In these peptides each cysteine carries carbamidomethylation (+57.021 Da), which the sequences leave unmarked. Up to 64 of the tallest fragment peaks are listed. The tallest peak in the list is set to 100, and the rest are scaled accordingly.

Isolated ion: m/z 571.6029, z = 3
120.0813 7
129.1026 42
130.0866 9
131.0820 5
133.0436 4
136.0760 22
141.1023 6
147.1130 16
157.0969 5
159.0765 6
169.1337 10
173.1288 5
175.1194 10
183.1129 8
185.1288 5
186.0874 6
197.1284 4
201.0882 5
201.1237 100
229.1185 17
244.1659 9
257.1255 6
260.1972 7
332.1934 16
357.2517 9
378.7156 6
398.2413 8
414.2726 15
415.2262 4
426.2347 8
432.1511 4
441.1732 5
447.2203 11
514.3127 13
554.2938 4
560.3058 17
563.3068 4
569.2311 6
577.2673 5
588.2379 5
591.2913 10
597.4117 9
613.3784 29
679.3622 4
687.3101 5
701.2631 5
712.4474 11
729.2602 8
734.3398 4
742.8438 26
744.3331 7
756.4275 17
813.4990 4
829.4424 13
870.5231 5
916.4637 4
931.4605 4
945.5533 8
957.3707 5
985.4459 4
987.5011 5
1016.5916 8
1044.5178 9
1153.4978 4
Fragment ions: y1 +K at 147.1130, y3 +GQ at 332.1934, y4 +D at 447.2203, y5 +I at 560.3058, y7 +PV at 756.4275, y7++ at 378.7156, y8 +C at 916.4637, y9 +A at 987.5011, y10 +G at 1044.5178, y11++ +H at 591.2913, y14++ +SSE at 742.8438, b2 +DL at 229.1185, b9 at 957.3707, b11 +PV at 1153.4978, y1-H2O at 129.1026, y1-NH3 at 130.0866, a2 at 201.1237, PV-CO internal at 169.1337, GQ internal at 186.0874, PV internal at 197.1284, SSEH internal at 441.1732, imm C(cam) at 133.0436
Candidate peptides: {"DLSSEHGACPVIDGQK": "99%"}
Elemental formula: C70H113N21O27S
Error: +1.9 ppm
Matched intensity: 52%
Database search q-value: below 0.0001
Protein: Fe2OG dioxygenase domain-containing protein (Esi_0148_0058, D8LFE8)
Residues: 418-433
Protein's organism: Ectocarpus siliculosus
Observed mass: 1711.787 Da
Order not fixed by the main ion series: D1-L2, S3-E5, P10-V11, G14-Q15

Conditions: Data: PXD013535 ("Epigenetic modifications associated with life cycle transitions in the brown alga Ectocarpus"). Sample organism: Ectocarpus siliculosus. Cleavage enzyme: trypsin. Which instrument and fragmentation? Q Exactive HF-X and HCD.